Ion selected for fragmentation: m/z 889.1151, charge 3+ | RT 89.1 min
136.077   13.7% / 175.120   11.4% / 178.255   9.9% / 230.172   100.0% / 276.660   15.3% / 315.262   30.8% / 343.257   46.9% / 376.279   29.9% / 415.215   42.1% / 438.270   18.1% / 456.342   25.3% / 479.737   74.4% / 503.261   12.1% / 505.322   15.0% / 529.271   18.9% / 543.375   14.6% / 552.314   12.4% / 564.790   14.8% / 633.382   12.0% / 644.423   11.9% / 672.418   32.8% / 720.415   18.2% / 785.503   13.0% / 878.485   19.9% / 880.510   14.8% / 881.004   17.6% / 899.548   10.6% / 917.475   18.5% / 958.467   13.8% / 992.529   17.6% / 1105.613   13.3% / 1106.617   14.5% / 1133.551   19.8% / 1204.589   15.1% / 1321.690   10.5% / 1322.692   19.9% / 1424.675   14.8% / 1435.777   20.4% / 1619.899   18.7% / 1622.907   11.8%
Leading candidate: unidentified
Measured neutral mass: 2664.323 Da

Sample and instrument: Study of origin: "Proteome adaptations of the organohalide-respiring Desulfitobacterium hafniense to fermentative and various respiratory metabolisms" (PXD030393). Organism: Desulfitobacterium hafniense DCB-2. The sample: strain: DCB-2; material: cells; extract: OFF-Gel peptide fraction; fraction: 02. Proteolysis: trypsin. Recorded with HCD fragmentation (instrument: Orbitrap Fusion Lumos).